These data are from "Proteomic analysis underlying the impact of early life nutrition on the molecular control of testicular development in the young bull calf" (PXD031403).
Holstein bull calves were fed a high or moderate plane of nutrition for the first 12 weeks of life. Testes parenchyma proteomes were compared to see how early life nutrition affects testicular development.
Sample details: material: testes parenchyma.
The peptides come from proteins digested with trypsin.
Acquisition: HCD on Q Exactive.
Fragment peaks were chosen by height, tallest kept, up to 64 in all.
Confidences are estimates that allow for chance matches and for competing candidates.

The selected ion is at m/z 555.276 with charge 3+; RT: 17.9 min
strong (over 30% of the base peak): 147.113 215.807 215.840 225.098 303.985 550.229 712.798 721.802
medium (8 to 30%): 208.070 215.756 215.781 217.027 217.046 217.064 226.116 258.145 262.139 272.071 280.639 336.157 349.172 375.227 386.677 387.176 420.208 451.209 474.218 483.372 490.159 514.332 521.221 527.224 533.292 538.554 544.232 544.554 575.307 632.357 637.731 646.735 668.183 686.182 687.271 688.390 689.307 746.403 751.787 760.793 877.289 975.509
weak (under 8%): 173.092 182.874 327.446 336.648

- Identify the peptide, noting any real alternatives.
  #1 HHQASQTQNVIASDK [0.99]

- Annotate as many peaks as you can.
  147.113 -> y1; 262.139 -> y2; 349.172 -> y3; 420.208 -> y4; 533.292 -> y5; 632.357 -> y6; 746.403 -> y7; 975.509 -> y9; 474.218 -> b4; 689.307 -> b6; 258.145 -> y5-H2O^2+; 336.157 -> b6-H2O^2+; 336.648 -> b6-NH3^2+; 386.677 -> b7-H2O^2+

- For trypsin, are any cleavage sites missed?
  Count: 0.

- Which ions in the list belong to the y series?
  y1, y2, y3, y4, y5, y6, y7 and y9.